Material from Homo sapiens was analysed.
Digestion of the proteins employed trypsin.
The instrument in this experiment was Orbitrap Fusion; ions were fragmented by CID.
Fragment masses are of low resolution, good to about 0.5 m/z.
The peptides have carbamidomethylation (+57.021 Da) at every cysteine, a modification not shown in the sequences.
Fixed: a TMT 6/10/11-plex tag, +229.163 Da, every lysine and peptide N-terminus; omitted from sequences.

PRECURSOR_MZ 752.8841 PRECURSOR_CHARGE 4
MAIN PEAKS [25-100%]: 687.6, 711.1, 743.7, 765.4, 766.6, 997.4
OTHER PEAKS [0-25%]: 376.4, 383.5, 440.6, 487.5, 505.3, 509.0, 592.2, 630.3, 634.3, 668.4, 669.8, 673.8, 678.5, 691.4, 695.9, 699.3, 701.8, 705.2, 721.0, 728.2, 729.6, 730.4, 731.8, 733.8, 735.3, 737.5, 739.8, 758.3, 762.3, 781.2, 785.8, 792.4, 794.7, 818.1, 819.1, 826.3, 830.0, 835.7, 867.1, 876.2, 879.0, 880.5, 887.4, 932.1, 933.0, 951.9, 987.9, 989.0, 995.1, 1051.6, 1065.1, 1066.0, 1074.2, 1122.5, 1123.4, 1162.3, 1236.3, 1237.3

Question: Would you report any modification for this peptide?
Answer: No modifications to list.

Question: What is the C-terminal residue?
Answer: Lysine, symbol K.

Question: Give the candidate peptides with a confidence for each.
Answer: {"TVGFGTNNSEHITYLEHNPYEK": "99%"}

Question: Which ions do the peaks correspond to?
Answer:
- y1, 376.4
- y2, 505.3
- y3, 668.4
- y4, 765.4
- y13^2, 951.9
- y14^2, 995.1
- y15^3, 701.8
- y16^3, 739.8
- b4, 634.3
- b5, 691.4
- b6, 792.4
- b11^2, 687.6
- b12^2, 743.7
- b13^2, 794.7
- b14^2, 876.2
- b16^2, 997.4
- b17^2, 1066.0
- b18^2, 1122.5
- b14-H2O^2, 867.1
- b17^3 or y9^2, 711.1
- b20^3 or y19-H2O^3, 835.7

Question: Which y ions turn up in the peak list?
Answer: y1, y2, y3, y4, y13, y14, y15 and y16.